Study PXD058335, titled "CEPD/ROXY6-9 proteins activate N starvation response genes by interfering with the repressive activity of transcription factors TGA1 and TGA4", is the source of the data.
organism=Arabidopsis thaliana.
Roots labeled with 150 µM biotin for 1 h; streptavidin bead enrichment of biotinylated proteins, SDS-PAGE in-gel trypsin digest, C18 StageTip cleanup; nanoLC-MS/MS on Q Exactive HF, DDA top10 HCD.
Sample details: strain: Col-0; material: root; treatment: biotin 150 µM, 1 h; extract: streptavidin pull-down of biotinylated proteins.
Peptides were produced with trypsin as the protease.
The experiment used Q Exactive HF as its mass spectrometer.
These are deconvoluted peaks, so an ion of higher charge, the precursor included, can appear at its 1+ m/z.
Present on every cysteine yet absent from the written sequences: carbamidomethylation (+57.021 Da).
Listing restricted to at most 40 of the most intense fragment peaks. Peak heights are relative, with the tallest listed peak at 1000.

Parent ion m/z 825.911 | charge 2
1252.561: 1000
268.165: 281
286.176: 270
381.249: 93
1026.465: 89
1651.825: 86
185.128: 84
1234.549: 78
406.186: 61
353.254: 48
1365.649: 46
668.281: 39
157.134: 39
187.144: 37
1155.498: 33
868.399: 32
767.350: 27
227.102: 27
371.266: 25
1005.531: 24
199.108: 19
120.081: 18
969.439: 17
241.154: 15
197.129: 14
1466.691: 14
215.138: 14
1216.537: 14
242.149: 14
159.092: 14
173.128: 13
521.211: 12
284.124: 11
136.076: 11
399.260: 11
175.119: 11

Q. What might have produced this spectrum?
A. ALTIPEGTTVFDACR
Reliability: 99%

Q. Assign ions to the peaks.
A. y1 = 175.119, y3 = 406.186, y4 = 521.211, y5 = 668.281, y6 = 767.350, y7 = 868.399, y8 = 969.439, y9 = 1026.465, y10 = 1155.498, y11 = 1252.561, y12 = 1365.649, y13 = 1466.691, b2 = 185.128, b3 = 286.176, b4 = 399.260, y11-H2O = 1234.549, b3-H2O = 268.165, b4-H2O = 381.249, a2 = 157.134, a4 = 371.266, internal-LT-CO = 187.144, internal-LT-H2O = 197.129, internal-PE-CO = 199.108, internal-LT = 215.138, internal-PE = 227.102, internal-PEG = 284.124, immonium F = 120.081

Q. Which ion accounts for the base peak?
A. The m/z 1252.561 peak is y11, meaning the last 11 residues (PEGTTVFDACR), charge 1+.